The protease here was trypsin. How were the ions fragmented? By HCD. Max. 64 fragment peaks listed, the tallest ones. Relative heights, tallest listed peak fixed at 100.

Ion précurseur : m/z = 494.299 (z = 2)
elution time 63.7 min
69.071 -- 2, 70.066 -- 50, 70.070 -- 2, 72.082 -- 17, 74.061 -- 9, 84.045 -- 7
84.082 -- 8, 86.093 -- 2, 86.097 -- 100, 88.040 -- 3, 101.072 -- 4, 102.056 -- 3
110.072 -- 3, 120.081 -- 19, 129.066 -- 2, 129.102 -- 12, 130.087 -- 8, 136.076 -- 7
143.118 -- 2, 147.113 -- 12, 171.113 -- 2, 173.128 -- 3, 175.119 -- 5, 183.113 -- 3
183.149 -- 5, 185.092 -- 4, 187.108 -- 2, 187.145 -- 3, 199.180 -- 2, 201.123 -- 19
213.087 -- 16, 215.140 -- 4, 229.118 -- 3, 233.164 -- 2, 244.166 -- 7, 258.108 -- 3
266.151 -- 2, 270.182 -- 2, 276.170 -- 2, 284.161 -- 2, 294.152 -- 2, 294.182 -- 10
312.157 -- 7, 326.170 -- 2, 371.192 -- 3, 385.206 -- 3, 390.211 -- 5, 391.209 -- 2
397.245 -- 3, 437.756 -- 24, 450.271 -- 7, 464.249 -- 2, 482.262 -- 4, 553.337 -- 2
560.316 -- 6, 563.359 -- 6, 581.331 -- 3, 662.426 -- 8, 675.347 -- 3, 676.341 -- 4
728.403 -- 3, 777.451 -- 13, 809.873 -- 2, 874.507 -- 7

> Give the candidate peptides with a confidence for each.
1) LPDVLGVFK: 99%

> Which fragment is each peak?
{"70.066": "immonium P", "72.082": "immonium V", "84.082": "immonium K-NH3", "86.097": "immonium L/I", "88.040": "immonium D", "120.081": "immonium F", "129.102": "y(1)-H2O", "130.087": "y(1)-NH3", "143.118": "int LG-CO", "147.113": "y(1)", "171.113": "int LG", "183.149": "a(2)", "185.092": "int PD-CO", "213.087": "int PD", "270.182": "int VLG", "276.170": "y(2)-H2O", "294.182": "y(2)", "312.157": "int PDV", "326.170": "b(3)", "385.206": "int DVLG", "437.756": "y(8)++", "450.271": "y(4)", "482.262": "int PDVLG", "563.359": "y(5)", "581.331": "int PDVLGV", "662.426": "y(6)", "777.451": "y(7)", "874.507": "y(8)"}

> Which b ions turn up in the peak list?
b3.

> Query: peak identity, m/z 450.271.
Assignment for m/z 450.271: y(4), i.e. the last 4 residues (GVFK), charge 1+.